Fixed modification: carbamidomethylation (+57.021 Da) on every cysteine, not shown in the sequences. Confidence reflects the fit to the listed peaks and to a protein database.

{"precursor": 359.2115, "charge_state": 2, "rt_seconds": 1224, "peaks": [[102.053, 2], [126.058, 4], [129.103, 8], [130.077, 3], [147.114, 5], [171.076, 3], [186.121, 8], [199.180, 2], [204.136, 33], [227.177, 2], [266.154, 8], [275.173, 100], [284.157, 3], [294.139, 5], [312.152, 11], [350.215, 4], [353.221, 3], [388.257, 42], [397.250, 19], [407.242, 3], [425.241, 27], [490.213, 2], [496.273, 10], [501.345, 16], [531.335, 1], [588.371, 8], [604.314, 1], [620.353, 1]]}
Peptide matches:
#1 ESLLAGK [99%]
PTMs: none
Molecular formula: C31H56N8O11
Theoretical neutral mass: 716.4069 Da
Share of listed intensity explained: 82%
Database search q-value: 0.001
From protein: Plasmalemma vesicle-associated protein (Plvap, Q91VC4)
Measured neutral mass: 716.408 Da
Residues whose order the peaks leave open: none
Fragment matches: y1 147.114; y2 204.136; y3 275.173; y4 388.257; y5 501.345; y6 588.371; y1-H2O 129.103; y4-NH3^2 186.121; b3-H2O 312.152; b4-H2O 425.241; b5-H2O 496.273; a1 102.053; int. LL-CO 199.180; int. LL 227.177

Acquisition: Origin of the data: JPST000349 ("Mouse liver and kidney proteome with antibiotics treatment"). The origin of the sample is Mus musculus. The study asks how dysbiosis (altered gut flora, for example after antibiotic treatment) changes protein levels in mouse liver and kidney, focusing on drug-metabolizing enzymes and transporters relevant to pharmacokinetics. The sample: material: kidney. The digest was prepared with trypsin. Spectrometer: TripleTOF 5600.